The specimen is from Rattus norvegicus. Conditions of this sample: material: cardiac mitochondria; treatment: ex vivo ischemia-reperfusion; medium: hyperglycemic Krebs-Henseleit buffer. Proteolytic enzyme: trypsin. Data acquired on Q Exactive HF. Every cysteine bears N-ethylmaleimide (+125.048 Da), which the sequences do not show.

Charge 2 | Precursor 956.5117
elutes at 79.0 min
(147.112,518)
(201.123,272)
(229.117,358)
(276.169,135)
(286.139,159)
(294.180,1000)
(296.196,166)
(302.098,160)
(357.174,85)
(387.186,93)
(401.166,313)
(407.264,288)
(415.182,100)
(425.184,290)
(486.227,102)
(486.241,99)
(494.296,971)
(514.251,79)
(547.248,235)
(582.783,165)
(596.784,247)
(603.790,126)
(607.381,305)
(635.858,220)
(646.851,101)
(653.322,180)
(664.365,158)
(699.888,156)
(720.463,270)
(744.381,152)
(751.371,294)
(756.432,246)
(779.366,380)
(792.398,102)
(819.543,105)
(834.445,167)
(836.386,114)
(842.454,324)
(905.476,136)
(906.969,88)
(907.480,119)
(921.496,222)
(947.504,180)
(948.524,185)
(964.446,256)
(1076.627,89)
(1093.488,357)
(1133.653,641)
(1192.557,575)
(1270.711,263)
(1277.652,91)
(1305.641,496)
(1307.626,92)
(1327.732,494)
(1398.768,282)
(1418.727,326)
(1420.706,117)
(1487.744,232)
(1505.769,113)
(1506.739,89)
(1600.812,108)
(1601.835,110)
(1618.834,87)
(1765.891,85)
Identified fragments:
147.11	y1 +K
294.18	y2 +F
407.26	y3 +L
494.30	y4 +S
607.38	y5 +I
720.46	y6 +L
1076.63	y9 +QEV
1133.65	y10 +G
1270.71	y11 +H
635.86	y11(2+)
1327.73	y12 +G
664.37	y12(2+)
1398.77	y13 +A
699.89	y13(2+)
756.43	y14(2+) +L
842.45	y16(2+) +GD
906.97	y17(2+) +E
229.12	b2 +VE
286.14	b3 +G
401.17	b4 +D
514.25	b5 +L
779.37	b8 +AGH
836.39	b9 +G
964.45	b10 +Q
1093.49	b11 +E
547.25	b11(2+)
1192.56	b12 +V
596.78	b12(2+)
1305.64	b13 +L
653.32	b13(2+)
1418.73	b14 +I
1618.83	b16 +SL
276.17	y2-H2O
1487.74	b15-H2O
744.38	b15-H2O(2+)
201.12	a2
751.37	a8
1277.65	a13
947.50	p-H2O(2+)
302.10	internal EGD
357.17	internal QEV
415.18	internal EGDL
Proposed sequence: VEGDLAGHGQEVLISLFK - high
Modifications: none
Formula: C86H138N22O27
Share of listed intensity explained: 81%
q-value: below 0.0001
Protein match: Myoglobin (Mb, Q9QZ76)
Location: 18-35
Species: Rattus norvegicus
Residues the ladder does not order: none